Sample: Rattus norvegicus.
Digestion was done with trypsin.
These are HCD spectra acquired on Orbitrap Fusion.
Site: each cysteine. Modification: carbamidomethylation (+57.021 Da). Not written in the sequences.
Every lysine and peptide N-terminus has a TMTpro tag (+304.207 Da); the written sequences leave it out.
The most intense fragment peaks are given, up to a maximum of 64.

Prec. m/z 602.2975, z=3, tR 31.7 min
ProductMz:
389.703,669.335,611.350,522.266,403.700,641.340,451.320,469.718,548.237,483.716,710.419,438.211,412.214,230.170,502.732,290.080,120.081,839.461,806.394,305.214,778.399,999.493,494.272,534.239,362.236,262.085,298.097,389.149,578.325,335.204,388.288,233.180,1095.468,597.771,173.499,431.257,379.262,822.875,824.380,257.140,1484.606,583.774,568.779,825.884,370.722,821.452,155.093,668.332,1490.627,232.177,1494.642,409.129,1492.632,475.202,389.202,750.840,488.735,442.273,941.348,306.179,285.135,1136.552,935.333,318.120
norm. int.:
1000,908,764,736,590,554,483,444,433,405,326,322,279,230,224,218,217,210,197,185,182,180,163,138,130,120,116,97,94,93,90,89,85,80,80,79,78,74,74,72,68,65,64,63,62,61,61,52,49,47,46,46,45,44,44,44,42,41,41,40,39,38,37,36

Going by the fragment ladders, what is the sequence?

The precursor is at m/z 602.2975, its charge is 3+, and its neutral mass is 1803.871 Da.

Here is the y series, read from the C-terminus and starting from water plus a proton (19.018):
y1 451.320: +432.302 = K(+304.21)
y2 611.350: +160.030 = C(+57.02)
y3 710.419: +99.069 = V
y4 839.461: +129.042 = E
y5 999.493: +160.032 = C(+57.02)
y6 1136.552: +137.059 = H
What is left from the last y ion to MH+: 668.33 = a gap that this step does not resolve

b ladder, starting at 1.007 for a proton, read from the N-terminus:
b1 362.236: +361.229 = G with the terminal +304.21
b2 522.266: +160.030 = C(+57.02)
b3 669.335: +147.069 = F
b4 806.394: +137.059 = H
b6 1095.468: +289.074 = a mass that would fit C(+57.02) + E
Final b -> MH+ less water: 691.40 = a gap that this step does not resolve

GCFHCEVCK, calculated mass 1803.872 Da, is the peptide that was matched.

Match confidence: firm, 99%
Ions assigned:
b3 669.34
y2 611.35
b2 522.27
b4++ 403.70
a3 641.34
y1 451.32
b6++ 548.24
b5++ 483.72
y3 710.42
int CE 290.08
imm. F 120.08
y4 839.46
b4 806.39
cleaved tag 305.21
a4 778.40
y5 999.49
a2 494.27
b1 362.24
int CE-CO 262.09
int HC 298.10
int CEV 389.15
b6 1095.47
b7++ 597.77
int FH-CO 257.14
y6++ 568.78
y4-H2O 821.45
y2++ 306.18
int FH 285.14
y6 1136.55